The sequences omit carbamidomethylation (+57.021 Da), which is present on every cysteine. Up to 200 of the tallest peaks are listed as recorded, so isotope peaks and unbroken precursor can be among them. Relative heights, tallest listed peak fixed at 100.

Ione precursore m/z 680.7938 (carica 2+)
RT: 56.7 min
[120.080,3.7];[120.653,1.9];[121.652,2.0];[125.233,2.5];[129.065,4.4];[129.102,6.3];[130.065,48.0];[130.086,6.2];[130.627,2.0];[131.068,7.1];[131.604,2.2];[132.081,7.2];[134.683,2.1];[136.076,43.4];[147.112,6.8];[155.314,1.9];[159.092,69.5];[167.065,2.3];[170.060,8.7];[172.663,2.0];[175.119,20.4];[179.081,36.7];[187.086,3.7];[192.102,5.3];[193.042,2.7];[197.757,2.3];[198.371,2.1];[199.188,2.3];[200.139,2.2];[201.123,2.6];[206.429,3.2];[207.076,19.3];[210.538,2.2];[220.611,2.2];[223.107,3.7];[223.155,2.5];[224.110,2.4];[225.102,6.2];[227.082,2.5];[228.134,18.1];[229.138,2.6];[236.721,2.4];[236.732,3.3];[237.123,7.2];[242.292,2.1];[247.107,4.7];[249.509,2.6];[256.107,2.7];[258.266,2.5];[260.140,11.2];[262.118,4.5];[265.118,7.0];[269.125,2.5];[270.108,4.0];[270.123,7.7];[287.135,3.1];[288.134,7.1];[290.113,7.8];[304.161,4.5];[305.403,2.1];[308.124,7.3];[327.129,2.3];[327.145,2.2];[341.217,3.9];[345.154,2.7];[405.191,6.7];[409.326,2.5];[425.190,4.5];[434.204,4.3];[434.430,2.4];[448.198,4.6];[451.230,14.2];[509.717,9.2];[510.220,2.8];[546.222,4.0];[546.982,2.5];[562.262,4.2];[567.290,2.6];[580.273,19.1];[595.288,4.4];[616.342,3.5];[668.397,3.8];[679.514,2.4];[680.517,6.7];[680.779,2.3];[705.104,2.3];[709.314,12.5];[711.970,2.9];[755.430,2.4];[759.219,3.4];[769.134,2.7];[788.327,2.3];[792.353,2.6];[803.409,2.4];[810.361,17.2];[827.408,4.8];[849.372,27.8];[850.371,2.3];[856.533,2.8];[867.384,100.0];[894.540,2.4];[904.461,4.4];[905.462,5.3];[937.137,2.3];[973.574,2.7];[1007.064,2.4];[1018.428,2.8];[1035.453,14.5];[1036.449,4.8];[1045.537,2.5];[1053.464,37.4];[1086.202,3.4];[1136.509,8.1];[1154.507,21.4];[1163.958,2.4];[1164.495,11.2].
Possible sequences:
1) [Carbamyl]-YTWGTEEFER - 99%
Mods: carbamylation on the N-terminus
Precursor mass error: -0.1 ppm
Explained intensity: 59%
Source protein: Cytochrome b-c1 complex subunit 8 (UQCRQ, O14949)
Measured neutral mass: 1359.573 Da
Fragment ions:
m/z 120.08: imm F
m/z 136.08: imm Y
m/z 159.09: imm W
m/z 175.12: y1
m/z 179.08: a1
m/z 207.08: b1
m/z 260.14: TW-28 internal
m/z 270.12: TW-18 internal
m/z 287.14: y2-17
m/z 288.13: TW internal
m/z 290.11: b2-18
m/z 304.16: y2
m/z 308.12: b2
m/z 327.15: TWG-18 internal
m/z 345.15: TWG internal
m/z 425.19: y7-18^2
m/z 451.23: y3
m/z 562.26: y4-18
m/z 580.27: y4
m/z 709.31: y5
m/z 792.35: y6-18
m/z 810.36: y6
m/z 849.37: y7-18
m/z 850.37: y7-18 isotope
m/z 867.38: y7
m/z 1035.45: y8-18
m/z 1036.45: y8-18 isotope
m/z 1053.46: y8
m/z 1136.51: y9-18
m/z 1154.51: y9

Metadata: Species: Homo sapiens. Sample conditions: clinical group: histologically normal; time: adult; material: monocytes; extract: basic reversed-phase peptide fractionation; method: basic reversed-phase fractionation, LTQ Orbitrap Elite; fraction: 21. Fragmentation type: HCD.